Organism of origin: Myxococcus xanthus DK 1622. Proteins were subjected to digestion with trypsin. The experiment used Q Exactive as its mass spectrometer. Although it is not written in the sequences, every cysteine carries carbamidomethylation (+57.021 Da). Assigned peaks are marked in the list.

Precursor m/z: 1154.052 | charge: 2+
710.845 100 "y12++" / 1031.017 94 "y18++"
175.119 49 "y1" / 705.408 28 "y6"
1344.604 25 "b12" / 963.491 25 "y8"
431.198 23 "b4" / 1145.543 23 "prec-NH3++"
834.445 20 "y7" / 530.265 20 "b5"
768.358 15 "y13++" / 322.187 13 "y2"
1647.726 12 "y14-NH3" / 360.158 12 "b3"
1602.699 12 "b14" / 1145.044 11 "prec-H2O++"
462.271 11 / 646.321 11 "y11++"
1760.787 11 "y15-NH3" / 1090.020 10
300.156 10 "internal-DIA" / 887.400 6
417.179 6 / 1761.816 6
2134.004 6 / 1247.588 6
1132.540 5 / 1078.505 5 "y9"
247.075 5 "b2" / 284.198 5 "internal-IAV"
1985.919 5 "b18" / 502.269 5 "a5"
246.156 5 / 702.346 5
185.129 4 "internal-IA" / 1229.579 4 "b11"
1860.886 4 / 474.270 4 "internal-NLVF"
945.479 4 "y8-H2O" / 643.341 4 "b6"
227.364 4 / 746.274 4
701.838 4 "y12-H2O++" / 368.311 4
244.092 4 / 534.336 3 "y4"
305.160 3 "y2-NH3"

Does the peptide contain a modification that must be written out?
No, none to report.

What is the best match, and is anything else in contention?
MDIAVIEDEGRDEEGNLVFR (very high, 99%)

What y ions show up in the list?
y1, y2, y4, y6, y7, y8, y9, y11, y12, y13 and y18.